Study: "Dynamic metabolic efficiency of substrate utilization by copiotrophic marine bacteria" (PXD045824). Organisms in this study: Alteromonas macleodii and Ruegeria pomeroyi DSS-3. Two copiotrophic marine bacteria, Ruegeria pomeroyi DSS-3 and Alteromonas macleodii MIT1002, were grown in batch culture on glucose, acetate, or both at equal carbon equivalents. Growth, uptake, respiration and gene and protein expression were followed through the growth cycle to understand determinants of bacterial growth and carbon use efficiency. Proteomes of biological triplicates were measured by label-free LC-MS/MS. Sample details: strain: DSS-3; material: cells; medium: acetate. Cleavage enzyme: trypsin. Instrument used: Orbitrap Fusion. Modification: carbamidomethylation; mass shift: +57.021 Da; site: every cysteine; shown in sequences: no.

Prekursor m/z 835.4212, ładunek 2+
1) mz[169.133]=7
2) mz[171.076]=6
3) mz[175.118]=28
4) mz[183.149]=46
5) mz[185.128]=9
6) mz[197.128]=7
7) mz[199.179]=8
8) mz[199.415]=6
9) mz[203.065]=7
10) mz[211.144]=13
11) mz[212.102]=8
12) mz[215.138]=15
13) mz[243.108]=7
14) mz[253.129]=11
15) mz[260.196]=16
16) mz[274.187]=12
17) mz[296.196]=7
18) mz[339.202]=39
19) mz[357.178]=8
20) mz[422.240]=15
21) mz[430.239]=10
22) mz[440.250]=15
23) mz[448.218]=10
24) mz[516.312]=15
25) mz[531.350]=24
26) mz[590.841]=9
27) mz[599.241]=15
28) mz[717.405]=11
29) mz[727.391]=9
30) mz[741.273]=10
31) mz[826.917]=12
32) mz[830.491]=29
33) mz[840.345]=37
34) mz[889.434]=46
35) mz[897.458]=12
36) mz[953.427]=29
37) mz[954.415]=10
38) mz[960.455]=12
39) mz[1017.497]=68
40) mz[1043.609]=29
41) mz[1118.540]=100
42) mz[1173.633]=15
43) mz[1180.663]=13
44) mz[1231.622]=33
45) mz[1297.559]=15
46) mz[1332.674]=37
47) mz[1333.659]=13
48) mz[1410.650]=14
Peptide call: TDSDAHNVIADSALIK
Match confidence: 0.99
Modified residues: none
Formula: C70H116N20O27
Theoretical neutral mass: 1668.8319 Da
Explained intensity: 28%
Bonds covered: 9 of 15
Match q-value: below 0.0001
Protein match: Amidohydrolase family protein (SPO2809, Q5LPN9)
Position in protein: 243-258
Protein's organism: Ruegeria pomeroyi
Measured neutral mass: 1668.828 Da
Ion assignments: 260.196 -> y2, 531.350 -> y5, 717.405 -> y7, 830.491 -> y8, 1043.609 -> y10, 1180.663 -> y11, 590.841 -> y11 2+, 727.391 -> y14 2+, 741.273 -> b7, 840.345 -> b8, 953.427 -> b9, 1297.559 -> b13, 1410.650 -> b14, 826.917 -> parent-NH3 2+